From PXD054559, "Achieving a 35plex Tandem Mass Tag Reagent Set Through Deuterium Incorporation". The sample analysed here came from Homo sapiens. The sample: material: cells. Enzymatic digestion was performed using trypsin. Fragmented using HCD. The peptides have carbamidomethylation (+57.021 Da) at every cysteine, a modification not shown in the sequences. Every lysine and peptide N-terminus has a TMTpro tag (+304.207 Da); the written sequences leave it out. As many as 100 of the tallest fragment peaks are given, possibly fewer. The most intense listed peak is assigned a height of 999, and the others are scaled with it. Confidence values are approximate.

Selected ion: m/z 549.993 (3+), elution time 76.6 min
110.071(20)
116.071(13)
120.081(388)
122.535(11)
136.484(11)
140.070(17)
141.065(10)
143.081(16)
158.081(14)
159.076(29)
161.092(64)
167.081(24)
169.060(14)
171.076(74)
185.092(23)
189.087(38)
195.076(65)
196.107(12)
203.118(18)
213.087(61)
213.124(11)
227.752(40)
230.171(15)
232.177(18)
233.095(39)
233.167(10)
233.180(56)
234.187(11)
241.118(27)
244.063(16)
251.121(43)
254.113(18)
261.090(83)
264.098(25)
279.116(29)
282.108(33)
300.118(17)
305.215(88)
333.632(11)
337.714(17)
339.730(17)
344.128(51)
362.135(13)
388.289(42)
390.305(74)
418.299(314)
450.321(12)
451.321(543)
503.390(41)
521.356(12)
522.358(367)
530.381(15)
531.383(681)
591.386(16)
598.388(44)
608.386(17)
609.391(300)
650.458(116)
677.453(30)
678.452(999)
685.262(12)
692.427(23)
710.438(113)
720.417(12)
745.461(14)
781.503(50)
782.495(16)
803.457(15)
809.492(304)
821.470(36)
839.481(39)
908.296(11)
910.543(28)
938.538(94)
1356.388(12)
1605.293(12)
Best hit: LLFMETSAK
Reliability: low, 50%
Also possible: LIFMETSAK (low, 50%)
Mass alone cannot separate the I and L versions.
Identified fragments for the first candidate:
  678.452 b3
  531.383 b2
  451.321 y1
  120.081 imm(F)
  522.358 y2
  418.299 b1
  809.492 b4
  609.391 y3
  650.458 a3
  710.438 y4
  938.538 b5
  305.215 intact tag
  261.090 internal ME
  171.076 internal TS-H2O
  390.305 a1
  161.092 internal TS-CO
  781.503 a4
  251.121 internal FM-CO
  503.390 a2
  233.095 internal ME-CO
  839.481 y5
  189.087 internal TS
  821.470 y5-H2O
  279.116 internal FM
  159.076 internal SA
  910.543 a5
  692.427 y4-H2O
  141.065 internal SA-H2O